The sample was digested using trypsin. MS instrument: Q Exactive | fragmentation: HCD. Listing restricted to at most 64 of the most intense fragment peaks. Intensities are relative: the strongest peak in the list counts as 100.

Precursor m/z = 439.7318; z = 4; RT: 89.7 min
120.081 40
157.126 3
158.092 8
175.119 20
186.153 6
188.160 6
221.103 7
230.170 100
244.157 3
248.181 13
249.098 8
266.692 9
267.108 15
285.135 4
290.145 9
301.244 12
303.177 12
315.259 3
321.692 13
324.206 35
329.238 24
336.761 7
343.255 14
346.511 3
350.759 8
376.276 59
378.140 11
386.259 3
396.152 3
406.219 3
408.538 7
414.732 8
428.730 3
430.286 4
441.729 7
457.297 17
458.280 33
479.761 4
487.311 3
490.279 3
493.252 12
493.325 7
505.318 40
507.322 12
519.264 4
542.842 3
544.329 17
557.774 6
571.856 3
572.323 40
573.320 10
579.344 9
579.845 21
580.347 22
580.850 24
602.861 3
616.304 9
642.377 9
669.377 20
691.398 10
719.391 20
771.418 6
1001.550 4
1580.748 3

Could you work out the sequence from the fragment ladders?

Precursor m/z = 439.7318, charge = 4+, neutral mass = 1754.898 Da.

y-ion series, C-terminus onward, starting at 19.018 (water plus a proton):
y1 376.276: +357.258 = K(+229.16)
y2 505.318: +129.042 = E
y3 642.377: +137.059 = H
y4 771.418: +129.041 = E
Spacing between the final y ion and MH+: 984.49 = a gap, left open

b ladder, starting at 1.007 for a proton, read from the N-terminus:
b1 329.238: +328.231 = V with the terminal +229.16
b2 458.280: +129.042 = E
b3 572.323: +114.043 = N
b4 719.391: +147.068 = F

Between the cleavages of b 719.391 and y 771.418, by the precursor mass: 266.10 = maybe E + H; order not shown

The steps fix (+229.16)-VENF[gap 266.10]EHEK(+229.16), where a mass stands for residues that they leave open.

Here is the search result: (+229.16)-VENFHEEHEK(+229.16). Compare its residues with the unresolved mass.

Gap 266.10 -> HE (266.102)
Whole peptide: calculated 1754.899 Da, measured 1754.898.

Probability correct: 99%
Explained peaks: y1 = 376.276, y2 = 505.318, y3 = 642.377, y3++ = 321.692, y4 = 771.418, y6++ = 519.264, y6+++ = 346.511, b1 = 329.238, b2 = 458.280, b3 = 572.323, b4 = 719.391, b5++ = 428.730, b6++ = 493.252, b7++ = 557.774, y2-H2O = 487.311, y2-H2O++ = 244.157, y5-H2O++ = 441.729, a1 = 301.244, a2 = 430.286, a3 = 544.329, a4 = 691.398, HE-H2O internal = 249.098, HE internal = 267.108, FH internal = 285.135, HEE-H2O internal = 378.140, HEE internal = 396.152, imm(F) = 120.081, tag ion = 230.170